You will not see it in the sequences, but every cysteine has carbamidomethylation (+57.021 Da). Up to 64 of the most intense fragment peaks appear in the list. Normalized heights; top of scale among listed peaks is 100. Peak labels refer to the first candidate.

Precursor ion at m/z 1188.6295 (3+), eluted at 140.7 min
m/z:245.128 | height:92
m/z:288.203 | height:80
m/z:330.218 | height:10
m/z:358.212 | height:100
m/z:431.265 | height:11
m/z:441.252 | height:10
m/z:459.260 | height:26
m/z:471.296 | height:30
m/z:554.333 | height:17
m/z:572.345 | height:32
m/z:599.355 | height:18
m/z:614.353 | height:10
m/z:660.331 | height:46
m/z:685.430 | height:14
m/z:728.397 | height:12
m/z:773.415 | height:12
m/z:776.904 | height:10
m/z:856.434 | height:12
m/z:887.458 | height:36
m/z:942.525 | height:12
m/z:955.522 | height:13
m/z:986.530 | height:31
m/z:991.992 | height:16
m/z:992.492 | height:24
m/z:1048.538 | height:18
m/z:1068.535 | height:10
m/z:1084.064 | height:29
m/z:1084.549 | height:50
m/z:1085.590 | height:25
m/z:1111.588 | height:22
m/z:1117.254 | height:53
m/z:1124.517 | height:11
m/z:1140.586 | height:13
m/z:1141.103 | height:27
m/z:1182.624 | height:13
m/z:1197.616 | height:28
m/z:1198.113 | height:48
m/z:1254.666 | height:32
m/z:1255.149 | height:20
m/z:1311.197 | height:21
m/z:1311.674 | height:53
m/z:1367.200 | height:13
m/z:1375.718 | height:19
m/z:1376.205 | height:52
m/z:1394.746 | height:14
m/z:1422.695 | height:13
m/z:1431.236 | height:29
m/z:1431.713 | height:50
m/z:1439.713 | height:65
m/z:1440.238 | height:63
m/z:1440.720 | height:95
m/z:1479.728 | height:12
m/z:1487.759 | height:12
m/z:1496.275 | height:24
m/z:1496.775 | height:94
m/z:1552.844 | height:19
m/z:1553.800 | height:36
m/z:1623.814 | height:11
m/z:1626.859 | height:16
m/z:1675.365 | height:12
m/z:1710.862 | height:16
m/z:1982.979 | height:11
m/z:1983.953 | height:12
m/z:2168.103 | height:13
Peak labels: y2 = 288.203; y6 = 660.331; y7 = 773.415; y8 = 887.458; y9 = 986.530; y10 = 1085.590; y13 = 1439.713; y14(2+) = 776.904; y15 = 1623.814; y16 = 1710.862; y19 = 1982.979; y19(2+) = 991.992; y20(2+) = 1048.538; y21(2+) = 1084.064; y22(2+) = 1140.586; y23(2+) = 1198.113; y24(2+) = 1254.666; y25(2+) = 1311.674; y26(2+) = 1376.205; y27(2+) = 1440.238; y28(2+) = 1496.775; y30(2+) = 1626.859; y31(2+) = 1675.365; y31(3+) = 1117.254; b4 = 459.260; b5 = 572.345; b6 = 685.430; b8 = 942.525; y13-NH3 = 1422.695; y26-H2O(2+) = 1367.200; y27-H2O(2+) = 1431.236; y27-NH3(2+) = 1431.713; y28-H2O(2+) = 1487.759; b4-H2O = 441.252; b5-H2O = 554.333; a4 = 431.265; p-H2O(3+) = 1182.624; internal PF = 245.128; internal PFI = 358.212; internal PFII = 471.296; internal PFIIQ = 599.355; internal PFIIQE = 728.397; y19(2+) 13C = 992.492; y13 13C = 1440.720
Possible sequences:
1) LTPFIIQENLN(+0.98)LALNSASAIGCHVVNIGAEDLR (likely)
2) LTPFIIQEN(+0.98)LNLALNSASAIGCHVVNIGAEDLR (unlikely)
Measured neutral mass: 3562.867 Da

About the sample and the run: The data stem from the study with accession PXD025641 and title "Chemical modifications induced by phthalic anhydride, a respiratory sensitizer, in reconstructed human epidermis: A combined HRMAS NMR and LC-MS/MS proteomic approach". Derived from Homo sapiens. Experimental condition: material: reconstructed human epidermis. The peptides come from proteins digested with trypsin. Data acquired on Q Exactive HF.